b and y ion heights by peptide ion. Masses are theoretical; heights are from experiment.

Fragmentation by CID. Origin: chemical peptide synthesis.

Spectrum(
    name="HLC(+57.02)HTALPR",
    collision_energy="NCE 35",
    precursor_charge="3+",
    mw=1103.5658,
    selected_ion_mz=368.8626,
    peaks={
    557.341: (40, "y5"),
    548.240: (20, "b4"),
    484.261: (80, "y8++"),
    456.293: (80, "y4"),
    427.719: (40, "y7++"),
    385.256: (60, "y3"),
    360.666: (100, "b6++"),
    347.703: (60, "y6++"),
    325.147: (80, "b5++"),
    274.624: (40, "b4++"),
    272.172: (20, "y2"),
    251.150: (40, "b2")
}
)

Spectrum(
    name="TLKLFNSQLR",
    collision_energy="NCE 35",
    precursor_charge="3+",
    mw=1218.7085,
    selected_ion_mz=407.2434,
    peaks={
    717.429: (4, "b6"),
    617.337: (4, "y5"),
    603.386: (4, "b5"),
    559.838: (8, "y9++"),
    503.294: (100, "y4"),
    466.764: (4, "b8++"),
    456.318: (1, "b4"),
    439.248: (1, "y7++"),
    416.262: (11, "y3"),
    402.734: (2, "b7++"),
    382.706: (2, "y6++"),
    359.218: (10, "b6++"),
    343.234: (2, "b3"),
    309.172: (3, "y5++"),
    302.197: (2, "b5++"),
    288.203: (22, "y2"),
    252.150: (5, "y4++"),
    215.139: (21, "b2"),
    175.119: (2, "y1")
}
)

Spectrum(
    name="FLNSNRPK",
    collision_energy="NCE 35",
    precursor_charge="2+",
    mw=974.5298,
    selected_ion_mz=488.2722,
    peaks={
    829.432: (9, "b7"),
    828.469: (8, "y7"),
    732.379: (17, "b6"),
    715.385: (100, "y6"),
    601.342: (33, "y5"),
    576.278: (4, "b5"),
    514.310: (16, "y4"),
    462.235: (14, "b4"),
    415.219: (33, "b7++"),
    414.738: (3, "y7++"),
    400.267: (8, "y3"),
    375.203: (9, "b3"),
    366.693: (2, "b6++"),
    358.196: (36, "y6++"),
    301.174: (2, "y5++"),
    261.160: (21, "b2"),
    257.658: (2, "y4++"),
    244.166: (7, "y2"),
    147.113: (3, "y1")
}
)

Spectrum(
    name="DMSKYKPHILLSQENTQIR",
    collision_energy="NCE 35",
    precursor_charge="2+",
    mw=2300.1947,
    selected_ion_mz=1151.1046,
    peaks={
    1840.008: (3, "y15"),
    1676.944: (10, "y14"),
    1670.857: (4, "b14"),
    1548.849: (100, "y13"),
    1541.814: (1, "b13"),
    1451.797: (6, "y12"),
    1413.756: (1, "b12"),
    1326.724: (8, "b11"),
    1314.738: (9, "y11"),
    1213.640: (7, "b10"),
    1201.654: (32, "y10"),
    1100.556: (14, "b9"),
    1093.591: (75, "y18++"),
    1088.569: (16, "y9"),
    1064.049: (2, "b18++"),
    1028.071: (9, "y17++"),
    1007.507: (1, "b17++"),
    987.472: (4, "b8"),
    984.555: (6, "y16++"),
    975.485: (20, "y8"),
    920.507: (6, "y15++"),
    888.453: (6, "y7"),
    838.976: (3, "y14++"),
    774.928: (3, "y13++"),
    760.395: (3, "y6"),
    753.360: (9, "b6"),
    726.402: (3, "y12++"),
    631.352: (8, "y5"),
    625.265: (20, "b5"),
    607.324: (12, "b10++"),
    517.309: (2, "y4"),
    462.202: (3, "b4")
}
)

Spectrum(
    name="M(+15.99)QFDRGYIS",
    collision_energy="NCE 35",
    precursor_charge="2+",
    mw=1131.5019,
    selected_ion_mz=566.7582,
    peaks={
    1027.467: (3, "b8"),
    914.383: (30, "b7"),
    857.415: (7, "y7"),
    751.319: (1, "b6"),
    710.347: (3, "y6"),
    694.298: (1, "b5"),
    595.320: (1, "y5"),
    538.197: (3, "b4"),
    514.237: (100, "b8++"),
    457.695: (21, "b7++"),
    423.170: (2, "b3"),
    276.101: (3, "b2"),
    219.134: (5, "y2")
}
)

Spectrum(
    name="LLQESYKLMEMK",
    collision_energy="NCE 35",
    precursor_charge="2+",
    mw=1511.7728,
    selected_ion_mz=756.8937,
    peaks={
    1366.675: (20, "b11"),
    1286.612: (29, "y10"),
    1235.634: (64, "b10"),
    1158.553: (57, "y9"),
    1106.591: (20, "b9"),
    1029.511: (52, "y8"),
    975.551: (21, "b8"),
    942.479: (29, "y7"),
    862.467: (7, "b7"),
    779.415: (28, "y6"),
    734.372: (100, "b6"),
    700.352: (53, "y11++"),
    683.841: (4, "b11++"),
    651.320: (31, "y5"),
    643.810: (80, "y10++"),
    618.321: (6, "b10++"),
    579.780: (4, "y9++"),
    571.309: (6, "b5"),
    538.236: (24, "y4"),
    515.259: (2, "y8++"),
    488.279: (2, "b8++"),
    484.277: (8, "b4"),
    471.743: (1, "y7++"),
    407.196: (7, "y3"),
    390.211: (3, "y6++"),
    355.234: (8, "b3"),
    278.153: (23, "y2"),
    227.175: (4, "b2")
}
)

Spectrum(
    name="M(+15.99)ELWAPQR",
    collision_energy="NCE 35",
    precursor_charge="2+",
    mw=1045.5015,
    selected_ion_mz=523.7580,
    peaks={
    899.473: (2, "y7"),
    872.397: (3, "b7"),
    770.431: (31, "y6"),
    657.347: (100, "y5"),
    647.286: (34, "b5"),
    576.249: (35, "b4"),
    471.267: (73, "y4"),
    450.240: (2, "y7++"),
    400.230: (60, "y3"),
    390.169: (68, "b3"),
    303.178: (1, "y2"),
    277.085: (31, "b2"),
    175.119: (3, "y1")
}
)